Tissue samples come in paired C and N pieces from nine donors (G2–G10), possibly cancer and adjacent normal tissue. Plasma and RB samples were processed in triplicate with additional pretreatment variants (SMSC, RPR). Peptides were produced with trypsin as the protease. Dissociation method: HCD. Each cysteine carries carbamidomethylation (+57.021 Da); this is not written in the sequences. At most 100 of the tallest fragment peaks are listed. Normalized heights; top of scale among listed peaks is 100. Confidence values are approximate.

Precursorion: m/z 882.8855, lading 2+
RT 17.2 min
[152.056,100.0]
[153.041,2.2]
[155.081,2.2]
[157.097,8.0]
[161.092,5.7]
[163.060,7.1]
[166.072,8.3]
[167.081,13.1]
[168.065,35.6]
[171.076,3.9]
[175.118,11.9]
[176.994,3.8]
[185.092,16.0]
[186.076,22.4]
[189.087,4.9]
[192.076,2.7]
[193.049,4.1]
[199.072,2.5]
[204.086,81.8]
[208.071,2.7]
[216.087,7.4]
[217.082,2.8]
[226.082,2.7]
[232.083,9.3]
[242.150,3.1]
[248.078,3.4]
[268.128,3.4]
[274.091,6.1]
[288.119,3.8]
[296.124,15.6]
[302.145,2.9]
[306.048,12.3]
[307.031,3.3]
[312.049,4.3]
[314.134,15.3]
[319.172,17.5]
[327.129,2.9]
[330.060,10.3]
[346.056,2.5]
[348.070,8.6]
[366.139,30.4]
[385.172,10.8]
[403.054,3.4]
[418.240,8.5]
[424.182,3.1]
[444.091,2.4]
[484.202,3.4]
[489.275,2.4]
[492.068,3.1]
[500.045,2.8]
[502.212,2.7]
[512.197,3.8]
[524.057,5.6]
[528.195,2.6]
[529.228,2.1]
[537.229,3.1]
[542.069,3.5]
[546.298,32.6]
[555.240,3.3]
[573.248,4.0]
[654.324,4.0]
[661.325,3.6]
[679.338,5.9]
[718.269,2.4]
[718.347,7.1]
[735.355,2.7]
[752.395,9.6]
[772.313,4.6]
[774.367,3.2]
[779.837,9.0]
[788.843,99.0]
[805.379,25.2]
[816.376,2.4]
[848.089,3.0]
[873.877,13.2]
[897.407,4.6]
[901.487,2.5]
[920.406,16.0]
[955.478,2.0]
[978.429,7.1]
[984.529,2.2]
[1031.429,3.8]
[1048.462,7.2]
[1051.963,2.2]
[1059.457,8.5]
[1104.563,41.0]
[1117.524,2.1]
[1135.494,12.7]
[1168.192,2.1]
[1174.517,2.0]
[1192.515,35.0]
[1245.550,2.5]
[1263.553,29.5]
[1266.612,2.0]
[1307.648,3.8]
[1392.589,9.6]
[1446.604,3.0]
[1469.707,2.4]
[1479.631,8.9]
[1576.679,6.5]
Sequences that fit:
* STPSEAGSQDSGDGAVGSR - 0.99
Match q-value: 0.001
Neutral mass: 1763.756 Da
Peak assignments: 161.092 -> a2; 171.076 -> b2-H2O; 175.118 -> y1; 189.087 -> b2; 268.128 -> b3-H2O; 288.119 -> int SEA; 296.124 -> int PSE-H2O; 302.145 -> y3-NH3; 314.134 -> int PSE; 319.172 -> y3; 385.172 -> int PSEA; 418.240 -> y4; 484.202 -> b5-H2O; 489.275 -> y5; 502.212 -> b5; 529.228 -> int PSEAGS; 546.298 -> y6; 555.240 -> b6-H2O; 573.248 -> b6; 661.325 -> y7; 718.347 -> y8; 779.837 -> y17-H2O++; 788.843 -> y17++; 805.379 -> y9; 873.877 -> p-H2O++; 920.406 -> y10; 1031.429 -> y11-NH3; 1048.462 -> y11; 1135.494 -> y12; 1192.515 -> y13; 1245.550 -> y14-H2O; 1263.553 -> y14; 1392.589 -> y15; 1446.604 -> b16; 1479.631 -> y16; 1576.679 -> y17